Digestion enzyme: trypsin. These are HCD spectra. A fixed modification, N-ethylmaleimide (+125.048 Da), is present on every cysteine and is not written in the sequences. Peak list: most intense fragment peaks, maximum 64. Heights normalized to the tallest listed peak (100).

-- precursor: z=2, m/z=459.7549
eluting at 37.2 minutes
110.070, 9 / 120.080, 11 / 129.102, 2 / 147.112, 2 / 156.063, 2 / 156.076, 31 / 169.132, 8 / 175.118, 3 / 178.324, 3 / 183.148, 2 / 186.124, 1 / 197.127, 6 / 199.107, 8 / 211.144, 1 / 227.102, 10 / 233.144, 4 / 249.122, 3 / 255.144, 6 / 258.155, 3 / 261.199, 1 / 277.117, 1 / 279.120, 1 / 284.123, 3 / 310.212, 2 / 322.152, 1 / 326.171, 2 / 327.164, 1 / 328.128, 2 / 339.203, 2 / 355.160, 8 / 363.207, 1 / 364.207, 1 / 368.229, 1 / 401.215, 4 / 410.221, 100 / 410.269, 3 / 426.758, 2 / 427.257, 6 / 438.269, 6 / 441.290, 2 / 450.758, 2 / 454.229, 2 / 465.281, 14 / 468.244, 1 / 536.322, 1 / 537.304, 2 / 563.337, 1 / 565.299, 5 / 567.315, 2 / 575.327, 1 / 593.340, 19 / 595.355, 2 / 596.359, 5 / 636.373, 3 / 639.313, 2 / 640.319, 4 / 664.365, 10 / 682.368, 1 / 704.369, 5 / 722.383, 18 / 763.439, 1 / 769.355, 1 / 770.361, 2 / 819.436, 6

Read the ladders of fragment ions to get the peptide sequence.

The precursor sits at m/z 459.7549 with charge 2+, so the neutral mass is 917.495 Da.

y ions: C-terminus first, starting mass water plus a proton (19.018):
y1 156.076: +137.058 = H
y2 255.144: +99.068 = V
y3 368.229: +113.085 = L/I
y4 465.281: +97.052 = P
y5 536.322: +71.041 = A
y6 593.340: +57.018 = G
y7 722.383: +129.043 = E
y8 819.436: +97.053 = P
From the final y ion to the full peptide (MH+): 99.07 = V

Take a proton (1.007) as the start and read the b series from the N-terminus:
b2 197.127: +196.120 = possibly P + V
b3 326.171: +129.044 = E
b? 454.229: +128.058 = possibly Q, or A + G
b? 664.365: +210.136 = possibly L/I + P
b? 763.439: +99.074 = V
Interval from the last b ion to the full peptide (MH+ less H2O): 137.05 = H

This spectrum was matched to VPEGAPLVH, which has a computed mass of 917.497 Da. The ladders do not distinguish L from I.

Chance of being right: 99%
Peak identities:
* 156.076 = y1
* 255.144 = y2
* 368.229 = y3
* 465.281 = y4
* 233.144 = y4²⁺
* 536.322 = y5
* 593.340 = y6
* 722.383 = y7
* 819.436 = y8
* 410.221 = y8²⁺
* 197.127 = b2
* 326.171 = b3
* 454.229 = b5
* 664.365 = b7
* 763.439 = b8
* 704.369 = y7-H2O
* 401.215 = y8-H2O²⁺
* 169.132 = a2
* 636.373 = a7
* 183.148 = internal PL-CO
* 199.107 = internal PE-CO
* 211.144 = internal PL
* 227.102 = internal PE
* 284.123 = internal PEG
* 310.212 = internal PLV
* 339.203 = internal GAPL
* 355.160 = internal PEGA
* 565.299 = internal PEGAPL
* 110.070 = immonium H